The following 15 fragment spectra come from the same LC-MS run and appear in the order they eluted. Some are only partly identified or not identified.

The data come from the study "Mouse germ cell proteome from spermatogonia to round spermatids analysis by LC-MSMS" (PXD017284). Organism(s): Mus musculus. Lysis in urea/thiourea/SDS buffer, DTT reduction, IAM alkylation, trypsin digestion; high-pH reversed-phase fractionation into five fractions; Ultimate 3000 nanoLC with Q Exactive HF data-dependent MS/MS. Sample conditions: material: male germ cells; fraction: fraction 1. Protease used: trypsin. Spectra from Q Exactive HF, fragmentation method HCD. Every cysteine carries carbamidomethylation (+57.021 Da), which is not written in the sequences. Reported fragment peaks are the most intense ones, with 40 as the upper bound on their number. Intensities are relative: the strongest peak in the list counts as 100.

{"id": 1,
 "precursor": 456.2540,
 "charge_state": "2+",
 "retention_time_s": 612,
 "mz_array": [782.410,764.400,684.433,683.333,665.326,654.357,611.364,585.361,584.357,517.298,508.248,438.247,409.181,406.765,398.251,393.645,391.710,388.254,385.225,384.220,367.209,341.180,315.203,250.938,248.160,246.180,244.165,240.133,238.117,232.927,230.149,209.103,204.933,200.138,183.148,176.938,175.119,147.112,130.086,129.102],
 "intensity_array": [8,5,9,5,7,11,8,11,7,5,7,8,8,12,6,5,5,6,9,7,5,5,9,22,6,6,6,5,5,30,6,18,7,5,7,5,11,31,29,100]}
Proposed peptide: KQHEAAVK at M+1
How sure: 0.90
Not ruled out: none found
Neutral mass: 910.493 Da (M+1 peak)
Labelled peaks:
| m/z | ion |
|---|---|
| 147.112 | y1 |
| 246.180 | y2 |
| 388.254 | y4 |
| 517.298 | y5 |
| 654.357 | y6 |
| 782.410 | y7 |
| 391.710 | y7²⁺ |
| 665.326 | b6 |
| 764.400 | b7 |
| 129.102 | y1-H2O |
| 130.086 | y1-NH3 |
| 240.133 | b2-NH3 |
| 409.181 | HEAA internal |

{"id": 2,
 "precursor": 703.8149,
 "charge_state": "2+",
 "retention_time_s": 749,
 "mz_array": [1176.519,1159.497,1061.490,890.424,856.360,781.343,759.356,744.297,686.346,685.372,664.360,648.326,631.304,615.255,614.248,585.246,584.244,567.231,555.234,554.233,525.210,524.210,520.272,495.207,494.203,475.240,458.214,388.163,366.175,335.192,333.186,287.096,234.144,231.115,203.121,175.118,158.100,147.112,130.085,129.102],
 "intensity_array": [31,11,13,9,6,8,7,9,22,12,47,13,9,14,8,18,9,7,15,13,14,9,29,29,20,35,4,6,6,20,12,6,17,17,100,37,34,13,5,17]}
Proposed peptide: MVN(deam)GNNQQGQTSK
How sure: 0.98
Not ruled out: none found
Neutral mass: 1405.615 Da
Labelled peaks:
| m/z | ion |
|---|---|
| 147.112 | y1 |
| 234.144 | y2 |
| 335.192 | y3 |
| 520.272 | y5 |
| 648.326 | y6 |
| 890.424 | y8 |
| 1061.490 | y10 |
| 1176.519 | y11 |
| 231.115 | b2 |
| 129.102 | y1-H2O |
| 130.085 | y1-NH3 |
| 631.304 | y6-NH3 |
| 759.356 | y7-NH3 |
| 1159.497 | y11-NH3 |
| 203.121 | a2 |
| 287.096 | N(deam)GN internal |

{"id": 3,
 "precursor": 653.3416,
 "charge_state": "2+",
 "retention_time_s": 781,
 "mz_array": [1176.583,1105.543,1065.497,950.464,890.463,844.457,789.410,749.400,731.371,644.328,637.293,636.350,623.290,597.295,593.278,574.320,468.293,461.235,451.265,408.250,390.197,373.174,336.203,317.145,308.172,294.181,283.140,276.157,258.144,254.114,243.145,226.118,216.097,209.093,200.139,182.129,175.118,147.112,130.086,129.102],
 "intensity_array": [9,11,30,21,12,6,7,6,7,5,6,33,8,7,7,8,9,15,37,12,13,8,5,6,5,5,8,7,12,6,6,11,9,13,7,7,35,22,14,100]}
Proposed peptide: KASQTSQLANEK at M+1
How sure: 0.99
Not ruled out: none found
Neutral mass: 1304.669 Da (M+1 peak)
Labelled peaks:
| m/z | ion |
|---|---|
| 147.112 | y1 |
| 276.157 | y2 |
| 390.197 | y3 |
| 461.235 | y4 |
| 574.320 | y5 |
| 789.410 | y7 |
| 890.463 | y8 |
| 1105.543 | y10 |
| 1176.583 | y11 |
| 200.139 | b2 |
| 731.371 | b7 |
| 844.457 | b8 |
| 129.102 | y1-H2O |
| 130.086 | y1-NH3 |
| 258.144 | y2-H2O |
| 373.174 | y3-NH3 |
| 182.129 | b2-H2O |
| 644.328 | precursor-NH3²⁺ |
| 317.145 | SQT internal |

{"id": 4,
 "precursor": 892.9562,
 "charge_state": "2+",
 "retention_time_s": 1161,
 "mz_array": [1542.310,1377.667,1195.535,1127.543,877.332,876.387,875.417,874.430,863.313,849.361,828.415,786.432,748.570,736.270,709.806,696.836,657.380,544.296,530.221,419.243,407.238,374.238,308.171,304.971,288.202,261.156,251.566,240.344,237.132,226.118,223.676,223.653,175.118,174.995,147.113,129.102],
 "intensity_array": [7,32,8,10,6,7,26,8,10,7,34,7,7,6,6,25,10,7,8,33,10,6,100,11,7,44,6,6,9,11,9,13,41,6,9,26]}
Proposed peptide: VAHVHLEEHQETINK at M+1
How sure: 0.99
Not ruled out: none found
Neutral mass: 1783.898 Da (M+1 peak)
Labelled peaks:
| m/z | ion |
|---|---|
| 147.113 | y1 |
| 261.156 | y2 |
| 374.238 | y3 |
| 1127.543 | y9 |
| 1377.667 | y11 |
| 308.171 | b3 |
| 407.238 | b4 |
| 544.296 | b5 |
| 657.380 | b6 |
| 786.432 | b7 |
| 129.102 | y1-H2O |
| 696.836 | b12-H2O²⁺ |
| 237.132 | HV internal |

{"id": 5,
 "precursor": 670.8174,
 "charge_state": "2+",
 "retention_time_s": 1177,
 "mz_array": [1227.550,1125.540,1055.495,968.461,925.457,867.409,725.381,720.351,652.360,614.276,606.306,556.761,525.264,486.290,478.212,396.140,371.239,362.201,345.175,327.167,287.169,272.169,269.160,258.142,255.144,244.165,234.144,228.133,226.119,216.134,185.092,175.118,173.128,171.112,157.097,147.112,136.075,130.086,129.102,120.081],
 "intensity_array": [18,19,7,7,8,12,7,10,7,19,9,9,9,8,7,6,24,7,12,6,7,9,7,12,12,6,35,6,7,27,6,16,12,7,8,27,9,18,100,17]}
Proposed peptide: IN(deam)GSTFNKDESK
How sure: 0.98
Not ruled out: none found
Neutral mass: 1339.620 Da
Labelled peaks:
| m/z | ion |
|---|---|
| 147.112 | y1 |
| 234.144 | y2 |
| 478.212 | y4 |
| 606.306 | y5 |
| 720.351 | y6 |
| 867.409 | y7 |
| 968.461 | y8 |
| 1055.495 | y9 |
| 556.761 | y10²⁺ |
| 1227.550 | y11 |
| 614.276 | y11²⁺ |
| 129.102 | y1-H2O |
| 130.086 | y1-NH3 |
| 216.134 | y2-H2O |
| 345.175 | y3-H2O |
| 258.142 | a3 |
| 120.081 | immonium F |

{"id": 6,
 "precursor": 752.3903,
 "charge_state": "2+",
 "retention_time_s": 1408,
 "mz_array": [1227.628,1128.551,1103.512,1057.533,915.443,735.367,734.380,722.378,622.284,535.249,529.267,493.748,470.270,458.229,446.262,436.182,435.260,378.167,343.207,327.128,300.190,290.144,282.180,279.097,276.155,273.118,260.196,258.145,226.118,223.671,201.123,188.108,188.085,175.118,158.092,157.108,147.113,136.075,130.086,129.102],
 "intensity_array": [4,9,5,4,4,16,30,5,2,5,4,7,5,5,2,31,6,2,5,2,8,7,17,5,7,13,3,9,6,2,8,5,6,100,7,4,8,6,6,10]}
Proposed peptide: unassigned
Neutral mass: 1502.766 Da

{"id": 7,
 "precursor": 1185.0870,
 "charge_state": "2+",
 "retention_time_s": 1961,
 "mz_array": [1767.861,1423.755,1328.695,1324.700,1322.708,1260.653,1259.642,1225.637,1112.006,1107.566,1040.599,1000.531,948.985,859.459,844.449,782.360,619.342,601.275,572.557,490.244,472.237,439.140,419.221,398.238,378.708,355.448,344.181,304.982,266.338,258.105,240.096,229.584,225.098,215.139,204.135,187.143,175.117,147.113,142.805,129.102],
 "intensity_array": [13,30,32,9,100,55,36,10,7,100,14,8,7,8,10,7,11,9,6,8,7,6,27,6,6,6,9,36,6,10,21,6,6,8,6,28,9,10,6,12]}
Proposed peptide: TLEQESEQTPGPARPQSLSQGK at M+1
How sure: 0.99
Not ruled out: none found
Neutral mass: 2368.159 Da (M+1 peak)
Labelled peaks:
| m/z | ion |
|---|---|
| 147.113 | y1 |
| 204.135 | y2 |
| 419.221 | y4 |
| 619.342 | y6 |
| 844.449 | y8 |
| 1322.708 | y13 |
| 1423.755 | y14 |
| 948.985 | y18²⁺ |
| 215.139 | b2 |
| 344.181 | b3 |
| 472.237 | b4 |
| 601.275 | b5 |
| 129.102 | y1-H2O |
| 187.143 | a2 |

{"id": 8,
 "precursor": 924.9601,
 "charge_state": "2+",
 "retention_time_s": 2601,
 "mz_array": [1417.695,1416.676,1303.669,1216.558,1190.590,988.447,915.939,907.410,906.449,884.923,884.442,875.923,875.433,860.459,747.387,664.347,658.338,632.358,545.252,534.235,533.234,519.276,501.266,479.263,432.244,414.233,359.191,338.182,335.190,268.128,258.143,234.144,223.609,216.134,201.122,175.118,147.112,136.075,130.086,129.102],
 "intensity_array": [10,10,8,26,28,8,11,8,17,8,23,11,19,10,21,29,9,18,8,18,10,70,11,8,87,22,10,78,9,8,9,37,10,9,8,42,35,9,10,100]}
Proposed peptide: KTEGELSQDLDISPTSK at M+1
How sure: 0.99
Not ruled out: none found
Neutral mass: 1847.906 Da (M+1 peak)
Labelled peaks:
| m/z | ion |
|---|---|
| 147.112 | y1 |
| 234.144 | y2 |
| 335.190 | y3 |
| 432.244 | y4 |
| 519.276 | y5 |
| 632.358 | y6 |
| 747.387 | y7 |
| 860.459 | y8 |
| 1190.590 | y11 |
| 1303.669 | y12 |
| 359.191 | b3 |
| 545.252 | b5 |
| 658.338 | b6 |
| 988.447 | b9 |
| 1216.558 | b11 |
| 1416.676 | b13 |
| 129.102 | y1-H2O |
| 130.086 | y1-NH3 |
| 216.134 | y2-H2O |
| 414.233 | y4-H2O |
| 501.266 | y5-H2O |
| 915.939 | precursor-NH3²⁺ |
| 201.122 | LS internal |

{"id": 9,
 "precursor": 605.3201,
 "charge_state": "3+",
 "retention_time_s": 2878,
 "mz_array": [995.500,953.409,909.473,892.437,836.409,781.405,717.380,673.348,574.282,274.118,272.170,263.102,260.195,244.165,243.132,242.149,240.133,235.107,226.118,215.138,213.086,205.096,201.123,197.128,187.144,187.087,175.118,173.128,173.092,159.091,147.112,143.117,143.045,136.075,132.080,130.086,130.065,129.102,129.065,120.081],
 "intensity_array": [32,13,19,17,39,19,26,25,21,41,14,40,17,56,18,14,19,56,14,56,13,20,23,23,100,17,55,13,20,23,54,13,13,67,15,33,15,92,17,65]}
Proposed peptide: ELIEQLQN(deam)KPSDLGTK
How sure: 0.50
Not ruled out: none found
Neutral mass: 1812.938 Da
Labelled peaks:
| m/z | ion |
|---|---|
| 147.112 | y1 |
| 717.380 | y7 |
| 243.132 | b2 |
| 129.102 | y1-H2O |
| 130.086 | y1-NH3 |
| 201.123 | y4-NH3²⁺ |
| 215.138 | a2 |

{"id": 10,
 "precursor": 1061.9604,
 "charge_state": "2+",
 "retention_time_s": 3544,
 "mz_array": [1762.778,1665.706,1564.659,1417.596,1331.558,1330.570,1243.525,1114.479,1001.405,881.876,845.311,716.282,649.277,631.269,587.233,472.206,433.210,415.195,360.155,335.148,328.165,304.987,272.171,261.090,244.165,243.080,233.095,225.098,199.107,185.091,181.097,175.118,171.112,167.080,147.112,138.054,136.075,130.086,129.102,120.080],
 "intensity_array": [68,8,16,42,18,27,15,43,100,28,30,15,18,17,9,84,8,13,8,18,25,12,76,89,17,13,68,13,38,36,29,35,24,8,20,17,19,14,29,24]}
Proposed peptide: EMVPTFSSEIGVEEDHCR at M+1
How sure: 0.99
Not ruled out: none found
Neutral mass: 2121.906 Da (M+1 peak)
Labelled peaks:
| m/z | ion |
|---|---|
| 175.118 | y1 |
| 335.148 | y2 |
| 472.206 | y3 |
| 587.233 | y4 |
| 716.282 | y5 |
| 845.311 | y6 |
| 1001.405 | y8 |
| 1114.479 | y9 |
| 1243.525 | y10 |
| 1330.570 | y11 |
| 1417.596 | y12 |
| 1564.659 | y13 |
| 1665.706 | y14 |
| 1762.778 | y15 |
| 881.876 | y15²⁺ |
| 261.090 | b2 |
| 360.155 | b3 |
| 243.080 | b2-H2O |
| 233.095 | a2 |
| 171.112 | IG internal |
| 181.097 | PT-H2O internal |
| 199.107 | PT internal |
| 328.165 | MVP internal |
| 649.277 | PTFSSE internal |
| 120.080 | immonium F |

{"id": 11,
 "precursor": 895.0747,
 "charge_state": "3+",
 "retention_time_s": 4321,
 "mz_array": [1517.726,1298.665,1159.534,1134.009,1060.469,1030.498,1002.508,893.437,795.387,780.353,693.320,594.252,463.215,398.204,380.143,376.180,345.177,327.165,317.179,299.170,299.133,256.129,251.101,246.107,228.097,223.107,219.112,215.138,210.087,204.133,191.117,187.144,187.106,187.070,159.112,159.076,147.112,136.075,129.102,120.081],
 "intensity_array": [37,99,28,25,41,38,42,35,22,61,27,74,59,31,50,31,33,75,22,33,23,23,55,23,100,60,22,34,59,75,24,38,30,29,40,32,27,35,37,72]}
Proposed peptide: ASSVAFGEETDAGSTLEHLSVMSGDGK at M+1
How sure: 0.99
Not ruled out: none found
Neutral mass: 2682.202 Da (M+1 peak)
Labelled peaks:
| m/z | ion |
|---|---|
| 147.112 | y1 |
| 204.133 | y2 |
| 376.180 | y4 |
| 463.215 | y5 |
| 594.252 | y6 |
| 693.320 | y7 |
| 780.353 | y8 |
| 893.437 | y9 |
| 1030.498 | y10 |
| 1159.534 | y11 |
| 1517.726 | y15 |
| 1060.469 | y21²⁺ |
| 1134.009 | y22²⁺ |
| 159.076 | b2 |
| 246.107 | b3 |
| 345.177 | b4 |
| 129.102 | y1-H2O |
| 187.106 | y2-NH3 |
| 223.107 | y5-H2O²⁺ |
| 228.097 | b3-H2O |
| 327.165 | b4-H2O |
| 398.204 | b5-H2O |
| 317.179 | a4 |
| 187.070 | GE internal |
| 187.144 | TL-CO internal |
| 191.117 | AF-CO internal |
| 215.138 | TL internal |
| 219.112 | AF internal |
| 120.081 | immonium F |

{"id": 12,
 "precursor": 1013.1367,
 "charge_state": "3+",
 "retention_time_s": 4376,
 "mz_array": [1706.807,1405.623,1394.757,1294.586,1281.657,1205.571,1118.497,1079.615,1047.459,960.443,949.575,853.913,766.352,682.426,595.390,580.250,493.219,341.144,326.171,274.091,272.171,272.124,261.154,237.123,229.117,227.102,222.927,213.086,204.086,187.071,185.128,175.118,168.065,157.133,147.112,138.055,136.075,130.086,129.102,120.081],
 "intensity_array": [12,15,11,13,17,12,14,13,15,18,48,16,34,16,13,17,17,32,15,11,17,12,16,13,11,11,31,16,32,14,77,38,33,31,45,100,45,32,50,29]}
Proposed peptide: LAVGDSEQTLDAESTLEDLSGHSVSGSSDK at M+3
How sure: 0.60
Not ruled out: none found
Neutral mass: 3036.388 Da (M+3 peak)
Labelled peaks:
| m/z | ion |
|---|---|
| 147.112 | y1 |
| 493.219 | y5 |
| 580.250 | y6 |
| 766.352 | y8 |
| 960.443 | y10 |
| 1047.459 | y11 |
| 185.128 | b2 |
| 129.102 | y1-H2O |
| 130.086 | y1-NH3 |
| 157.133 | a2 |
| 272.124 | VGD internal |

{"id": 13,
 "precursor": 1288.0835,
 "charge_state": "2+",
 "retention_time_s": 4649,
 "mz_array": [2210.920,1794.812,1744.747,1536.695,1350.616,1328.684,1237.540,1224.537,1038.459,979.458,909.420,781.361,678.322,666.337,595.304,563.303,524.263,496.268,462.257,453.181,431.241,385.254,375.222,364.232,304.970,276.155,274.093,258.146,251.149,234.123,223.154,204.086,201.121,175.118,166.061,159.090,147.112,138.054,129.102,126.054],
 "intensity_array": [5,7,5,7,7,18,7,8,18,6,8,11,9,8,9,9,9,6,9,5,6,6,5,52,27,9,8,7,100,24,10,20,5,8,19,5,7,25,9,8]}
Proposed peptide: LHICAADGAEWLEEATEDTSVEK at M+1
How sure: 0.99
Not ruled out: none found
Neutral mass: 2574.152 Da (M+1 peak)
Labelled peaks:
| m/z | ion |
|---|---|
| 147.112 | y1 |
| 276.155 | y2 |
| 375.222 | y3 |
| 462.257 | y4 |
| 563.303 | y5 |
| 678.322 | y6 |
| 979.458 | y9 |
| 1237.540 | y11 |
| 1350.616 | y12 |
| 1536.695 | y13 |
| 2210.920 | y20 |
| 251.149 | b2 |
| 364.232 | b3 |
| 524.263 | b4 |
| 595.304 | b5 |
| 666.337 | b6 |
| 781.361 | b7 |
| 909.420 | b9 |
| 1038.459 | b10 |
| 1224.537 | b11 |
| 129.102 | y1-H2O |
| 258.146 | y2-H2O |
| 223.154 | a2 |
| 496.268 | a4 |
| 159.090 | immonium W |

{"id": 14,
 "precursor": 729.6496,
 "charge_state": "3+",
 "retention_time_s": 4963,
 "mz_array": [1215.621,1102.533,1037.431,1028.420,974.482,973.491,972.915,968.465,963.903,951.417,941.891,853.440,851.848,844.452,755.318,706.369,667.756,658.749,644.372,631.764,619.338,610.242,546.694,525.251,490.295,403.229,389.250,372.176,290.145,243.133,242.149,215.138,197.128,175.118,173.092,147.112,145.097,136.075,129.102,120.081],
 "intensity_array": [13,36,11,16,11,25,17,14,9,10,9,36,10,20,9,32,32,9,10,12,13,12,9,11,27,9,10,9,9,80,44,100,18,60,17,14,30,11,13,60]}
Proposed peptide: IEIESFFEGEDFSETLTR plus a calcium ion in place of two protons (+37.947 Da), site not determined
How sure: 0.90
Not ruled out: none found
Neutral mass: 2185.927 Da
Labelled peaks:
| m/z | ion |
|---|---|
| 175.118 | y1 |
| 389.250 | y3 |
| 490.295 | y4 |
| 619.338 | y5 |
| 706.369 | y6 |
| 853.440 | y7 |
| 968.465 | y8 |
| 851.848 | y14²⁺ |
| 972.915 | y16²⁺ |
| 1037.431 | y17²⁺ |
| 243.133 | b2 |
| 963.903 | y16-H2O²⁺ |
| 1028.420 | y17-H2O²⁺ |
| 215.138 | a2 |
| 372.176 | EIE internal |
| 120.081 | immonium F |

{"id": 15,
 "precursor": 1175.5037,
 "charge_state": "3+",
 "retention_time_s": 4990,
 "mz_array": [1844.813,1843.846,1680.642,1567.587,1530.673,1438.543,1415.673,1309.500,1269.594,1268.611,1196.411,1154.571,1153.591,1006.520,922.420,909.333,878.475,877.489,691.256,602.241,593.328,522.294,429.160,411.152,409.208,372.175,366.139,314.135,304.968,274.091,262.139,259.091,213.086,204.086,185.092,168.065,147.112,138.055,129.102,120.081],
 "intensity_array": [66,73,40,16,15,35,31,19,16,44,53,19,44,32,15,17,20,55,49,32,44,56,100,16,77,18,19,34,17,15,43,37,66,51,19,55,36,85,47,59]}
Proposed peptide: NKDDECFGDDIEELPDTDFDFEGNLALFDK at M+1
How sure: 0.99
Not ruled out: none found
Neutral mass: 3523.489 Da (M+1 peak)
Labelled peaks:
| m/z | ion |
|---|---|
| 147.112 | y1 |
| 262.139 | y2 |
| 409.208 | y3 |
| 522.294 | y4 |
| 593.328 | y5 |
| 877.489 | y8 |
| 1006.520 | y9 |
| 1153.591 | y10 |
| 1268.611 | y11 |
| 1415.673 | y12 |
| 1843.846 | y16 |
| 922.420 | y16²⁺ |
| 602.241 | b5 |
| 909.333 | b7 |
| 1196.411 | b10 |
| 1309.500 | b11 |
| 1438.543 | b12 |
| 1567.587 | b13 |
| 1680.642 | b14 |
| 129.102 | y1-H2O |
| 185.092 | PD-CO internal |
| 213.086 | PD internal |
| 259.091 | EE internal |
| 314.135 | PDT internal |
| 372.175 | IEE internal |
| 429.160 | PDTD internal |
| 691.256 | PDTDFD internal |
| 120.081 | immonium F |